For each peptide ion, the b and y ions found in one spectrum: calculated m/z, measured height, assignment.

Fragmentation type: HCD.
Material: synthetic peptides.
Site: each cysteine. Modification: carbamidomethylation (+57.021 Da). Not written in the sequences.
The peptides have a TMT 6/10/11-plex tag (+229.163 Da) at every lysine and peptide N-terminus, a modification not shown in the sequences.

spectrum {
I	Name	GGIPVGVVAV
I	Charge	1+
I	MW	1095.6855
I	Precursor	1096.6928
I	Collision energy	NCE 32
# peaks
* 287.1917 | 3% = b1
* 344.2131 | 22% = b2
* 457.2972 | 100% = b3
* 554.3500 | 8% = b4
* 640.4028 | 15% = y7
* 653.4184 | 27% = b5
* 710.4398 | 33% = b6
* 809.5082 | 41% = b7
* 908.5767 | 26% = b8
* 979.6138 | 13% = b9
}

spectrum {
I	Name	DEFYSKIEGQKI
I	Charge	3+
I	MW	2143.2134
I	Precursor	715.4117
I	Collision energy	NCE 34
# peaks
* 345.1971 | 86% = b1
* 474.2397 | 68% = b2
* 489.3598 | 36% = y2
* 614.8344 | 91% = b6 2+
* 617.4184 | 14% = y3
* 621.3082 | 36% = b3
* 637.4158 | 14% = y7 2+
* 671.3764 | 55% = b7 2+
* 674.4398 | 100% = y4
* 680.9318 | 41% = y8 2+
* 735.8976 | 86% = b8 2+
* 762.4635 | 32% = y9 2+
* 764.4084 | 14% = b9 2+
* 784.3715 | 23% = b4
* 803.4824 | 64% = y5
* 828.4377 | 23% = b10 2+
* 835.9977 | 41% = y10 2+
* 871.4035 | 14% = b5
* 900.5190 | 41% = y11 2+
* 916.5665 | 27% = y6
}

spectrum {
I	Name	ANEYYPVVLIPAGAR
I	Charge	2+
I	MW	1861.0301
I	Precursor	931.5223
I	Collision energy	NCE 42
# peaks
* 175.1190 | 58% = y1
* 246.1561 | 5% = y2
* 301.2073 | 55% = b1
* 303.1775 | 10% = y3
* 374.2146 | 5% = y4
* 415.2502 | 51% = b2
* 471.2674 | 57% = y5
* 544.2928 | 100% = b3
* 584.3515 | 11% = y6
* 697.4355 | 8% = y7
* 707.3562 | 57% = b4
* 796.5040 | 6% = y8
* 870.4195 | 47% = b5
* 895.5724 | 4% = y9
* 967.4723 | 5% = b6
* 992.6251 | 30% = y10
* 1066.5406 | 13% = b7
* 1155.6885 | 8% = y11
* 1165.6091 | 6% = b8
* 1278.6931 | 2% = b9
* 1318.7518 | 5% = y12
* 1447.7944 | 1% = y13
* 1561.8373 | 1% = y14
}

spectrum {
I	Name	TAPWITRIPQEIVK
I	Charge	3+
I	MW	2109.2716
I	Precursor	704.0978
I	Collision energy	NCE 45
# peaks
* 331.2179 | 94% = b1
* 376.2757 | 91% = y1
* 402.2550 | 100% = b2
* 471.7947 | 1% = y6 2+
* 475.3441 | 53% = y2
* 499.3078 | 13% = b3
* 528.3136 | 20% = b7 2+
* 584.8557 | 2% = b8 2+
* 588.4282 | 30% = y3
* 606.3873 | 2% = y8 2+
* 656.9111 | 2% = y9 2+
* 685.3871 | 91% = b4
* 697.4113 | 8% = b10 2+
* 713.4532 | 6% = y10 2+
* 717.4708 | 24% = y4
* 761.9326 | 13% = b11 2+
* 798.4711 | 30% = b5
* 806.4928 | 3% = y11 2+
* 818.4746 | 2% = b12 2+
* 845.5294 | 9% = y5
* 855.0192 | 13% = y12 2+
* 890.5378 | 4% = y13 2+
* 899.5188 | 15% = b6
* 942.5822 | 56% = y6
* 1055.6663 | 10% = y7
* 1312.8149 | 2% = y9
* 1522.8579 | 3% = b11
* 1709.0311 | 2% = y12
}

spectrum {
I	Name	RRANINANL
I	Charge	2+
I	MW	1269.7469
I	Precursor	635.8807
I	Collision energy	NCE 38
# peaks
* 132.1019 | 8% = y1
* 246.1448 | 25% = y2
* 317.1819 | 5% = y3
* 364.2299 | 48% = b4 2+
* 386.2713 | 21% = b1
* 420.7719 | 22% = b5 2+
* 431.2249 | 8% = y4
* 477.7934 | 78% = b6 2+
* 513.3120 | 42% = b7 2+
* 542.3724 | 13% = b2
* 570.3334 | 100% = b8 2+
* 885.4901 | 18% = y8
* 954.5795 | 5% = b6
}

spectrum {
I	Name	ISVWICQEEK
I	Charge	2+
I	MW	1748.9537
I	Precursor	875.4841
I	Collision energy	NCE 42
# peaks
* 343.2543 | 59% = b1
* 376.2757 | 44% = y1
* 430.2863 | 100% = b2
* 505.3183 | 19% = y2
* 529.3547 | 52% = b3
* 634.3609 | 10% = y3
* 715.4340 | 24% = b4
* 762.4195 | 5% = y4
* 828.5181 | 8% = b5
* 922.4501 | 12% = y5
* 988.5488 | 2% = b6
* 1035.5342 | 5% = y6
* 1116.6073 | 1% = b7
* 1221.6135 | 3% = y7
* 1320.6819 | 1% = y8
* 1407.7140 | 2% = y9
}

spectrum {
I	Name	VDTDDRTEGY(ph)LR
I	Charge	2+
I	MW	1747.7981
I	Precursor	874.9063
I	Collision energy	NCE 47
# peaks
* 175.1190 | 100% = y1
* 288.2030 | 12% = y2
* 329.2386 | 28% = b1
* 444.2656 | 61% = b2
* 487.7264 | 3% = y7 2+
* 531.2327 | 4% = y3
* 545.3132 | 7% = b3
* 588.2542 | 33% = y4
* 660.3402 | 30% = b4
* 717.2968 | 6% = y5
* 775.3671 | 23% = b5
* 818.3444 | 14% = y6
* 974.4455 | 4% = y7
}

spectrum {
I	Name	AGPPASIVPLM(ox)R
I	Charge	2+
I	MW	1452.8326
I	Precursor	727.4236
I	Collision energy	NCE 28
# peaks
* 175.1190 | 43% = y1
* 301.2073 | 100% = b1
* 358.2288 | 76% = b2
* 455.2816 | 10% = b3
* 532.2912 | 31% = y4
* 548.8128 | 20% = y10 2+
* 623.3714 | 8% = b5
* 631.3596 | 6% = y5
* 710.4034 | 15% = b6
* 744.4437 | 4% = y6
* 823.4875 | 24% = b7
* 831.4757 | 8% = y7
* 922.5559 | 78% = b8
* 999.5656 | 8% = y9
* 1096.6183 | 20% = y10
* 1132.6927 | 5% = b10
* 1153.6398 | 23% = y11
* 1279.7281 | 8% = b11
}

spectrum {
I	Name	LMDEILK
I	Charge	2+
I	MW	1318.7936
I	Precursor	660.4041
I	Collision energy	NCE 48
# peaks
* 343.2543 | 100% = b1
* 376.2757 | 72% = y1
* 474.2948 | 34% = b2
* 489.3598 | 40% = y2
* 589.3217 | 91% = b3
* 602.4438 | 17% = y3
* 718.3643 | 35% = b4
* 731.4865 | 32% = y4
* 831.4484 | 7% = b5
* 846.5134 | 13% = y5
* 944.5324 | 2% = b6
* 977.5539 | 4% = y6
}